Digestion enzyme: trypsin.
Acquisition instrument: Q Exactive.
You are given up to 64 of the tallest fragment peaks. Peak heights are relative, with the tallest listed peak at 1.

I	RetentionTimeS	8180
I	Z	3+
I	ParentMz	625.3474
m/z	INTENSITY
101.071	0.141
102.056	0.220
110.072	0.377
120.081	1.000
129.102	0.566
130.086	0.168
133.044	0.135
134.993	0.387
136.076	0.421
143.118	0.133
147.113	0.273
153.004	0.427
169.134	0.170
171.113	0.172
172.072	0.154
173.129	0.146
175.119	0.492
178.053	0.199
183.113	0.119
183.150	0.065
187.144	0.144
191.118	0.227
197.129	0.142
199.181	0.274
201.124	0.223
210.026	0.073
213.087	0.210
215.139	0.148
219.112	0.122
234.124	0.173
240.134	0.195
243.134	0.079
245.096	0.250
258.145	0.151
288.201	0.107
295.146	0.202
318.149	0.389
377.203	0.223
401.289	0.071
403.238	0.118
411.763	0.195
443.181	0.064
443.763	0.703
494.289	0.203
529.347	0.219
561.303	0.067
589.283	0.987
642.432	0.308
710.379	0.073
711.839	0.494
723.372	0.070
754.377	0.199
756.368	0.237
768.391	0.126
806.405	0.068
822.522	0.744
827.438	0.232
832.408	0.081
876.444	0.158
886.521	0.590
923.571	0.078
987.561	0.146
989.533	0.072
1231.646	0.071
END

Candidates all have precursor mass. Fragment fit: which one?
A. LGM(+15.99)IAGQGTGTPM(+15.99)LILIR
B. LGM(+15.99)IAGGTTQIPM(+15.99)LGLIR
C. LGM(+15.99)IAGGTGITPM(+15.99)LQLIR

Result: C, LGM(+15.99)IAGGTGITPM(+15.99)LQLIR. Matches (b and y ions) = 5 for A, 5 for B and 11 for C.

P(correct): 0.99
Fragment matches: y7-CH4SO at 822.522; y7 2+ at 443.763; y7 at 886.521; y1 at 175.119; b3 at 318.149; y5 at 642.432; b9-H2O at 756.368; y4 at 529.347; y8 2+ at 494.289; y7-CH4SO 2+ at 411.763; b2 at 171.113; y8 at 987.561; Imm-Q at 101.071; a2 at 143.118; y2 at 288.201; y8-CH4SO at 923.571; b9-CH4SO at 710.379; y3 at 401.289